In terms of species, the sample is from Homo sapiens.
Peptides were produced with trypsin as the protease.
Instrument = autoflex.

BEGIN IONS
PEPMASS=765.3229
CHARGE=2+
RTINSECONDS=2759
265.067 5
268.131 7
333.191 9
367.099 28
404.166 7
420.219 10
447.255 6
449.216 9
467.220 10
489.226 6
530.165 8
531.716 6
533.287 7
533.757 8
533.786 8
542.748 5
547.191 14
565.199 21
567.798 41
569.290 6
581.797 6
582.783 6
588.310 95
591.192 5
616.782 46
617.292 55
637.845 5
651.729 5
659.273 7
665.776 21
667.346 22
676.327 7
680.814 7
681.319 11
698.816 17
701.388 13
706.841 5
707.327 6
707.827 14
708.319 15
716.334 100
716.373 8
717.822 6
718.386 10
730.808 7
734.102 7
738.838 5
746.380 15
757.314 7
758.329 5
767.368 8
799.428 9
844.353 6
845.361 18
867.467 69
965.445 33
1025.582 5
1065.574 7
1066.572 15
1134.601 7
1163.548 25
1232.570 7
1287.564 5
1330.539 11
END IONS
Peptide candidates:
1) AQS[+79.9663]PTPS[+79.9663]LPASWK: 0.99
Mods: phosphorylation on S3 and phosphorylation on S7
Monoisotopic mass: 1528.6364 Da
Precursor mass error: -3.4 ppm
Matched intensity: 57%
Backbone bonds with an ion: 7 of 12
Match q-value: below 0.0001
Neutral mass: 1528.631 Da
Matched peaks: y2+ at 333.191 | b3+ at 367.099 | y3+ at 420.219 | b5-H3PO4+ at 467.220 | y10-H3PO4++ at 533.287 | y10-H3PO4++ isotope at 533.786 | b5-H2O+ at 547.191 | b5+ at 565.199 | y5+ at 588.310 | y11-H3PO4++ at 616.782 | y11++ at 665.776 | y12-H3PO4++ at 680.814 | y12-H3PO4++ isotope at 681.319 | y6+ at 701.388 | p-H3PO4++ at 716.334 | b8-H3PO4+ at 844.353 | y8-H3PO4+ at 867.467 | y8+ at 965.445 | y10-H3PO4+ at 1065.574 | y10+ at 1163.548 | y11-H3PO4+ at 1232.570 | y11+ at 1330.539